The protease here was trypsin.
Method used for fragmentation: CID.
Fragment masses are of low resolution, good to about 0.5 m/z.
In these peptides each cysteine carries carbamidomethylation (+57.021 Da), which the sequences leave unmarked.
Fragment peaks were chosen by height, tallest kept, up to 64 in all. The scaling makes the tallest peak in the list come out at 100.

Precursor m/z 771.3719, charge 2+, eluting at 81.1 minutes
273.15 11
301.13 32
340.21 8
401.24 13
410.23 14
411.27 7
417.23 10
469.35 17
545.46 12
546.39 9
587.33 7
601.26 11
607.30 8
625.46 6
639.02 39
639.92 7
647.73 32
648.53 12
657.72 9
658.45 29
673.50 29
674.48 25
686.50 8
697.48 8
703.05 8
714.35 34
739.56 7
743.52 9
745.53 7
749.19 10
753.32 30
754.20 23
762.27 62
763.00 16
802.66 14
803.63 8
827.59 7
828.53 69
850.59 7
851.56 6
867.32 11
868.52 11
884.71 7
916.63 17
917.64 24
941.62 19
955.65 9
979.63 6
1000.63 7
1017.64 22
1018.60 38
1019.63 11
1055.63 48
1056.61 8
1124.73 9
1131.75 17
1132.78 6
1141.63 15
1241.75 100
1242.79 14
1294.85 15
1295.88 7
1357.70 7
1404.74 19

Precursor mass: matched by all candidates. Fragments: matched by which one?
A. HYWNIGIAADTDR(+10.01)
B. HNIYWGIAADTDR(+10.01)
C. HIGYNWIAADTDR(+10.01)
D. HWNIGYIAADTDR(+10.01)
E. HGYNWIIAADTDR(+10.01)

Select A (HYWNIGIAADTDR(+10.01)). b and y ions that find a matching peak: 16 for A, 12 for B, 10 for C, 10 for D and 11 for E.

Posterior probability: 0.99
Ions assigned: y3 at 401.24, y5 at 587.33, y6 at 658.45, y8 at 828.53, y9 at 941.62, y10 at 1055.63, y11 at 1241.75, y12 at 1404.74, y12^2+ at 703.05, b2 at 301.13, b4 at 601.26, b5 at 714.35, b7 at 884.71, b8 at 955.65, b10 at 1141.63, b12 at 1357.70, b3-H2O at 469.35, b5-NH3 at 697.48, a2 at 273.15, a5 at 686.50, parent-H2O^2+ at 762.27, y10 M+1 at 1056.61, y11 M+1 at 1242.79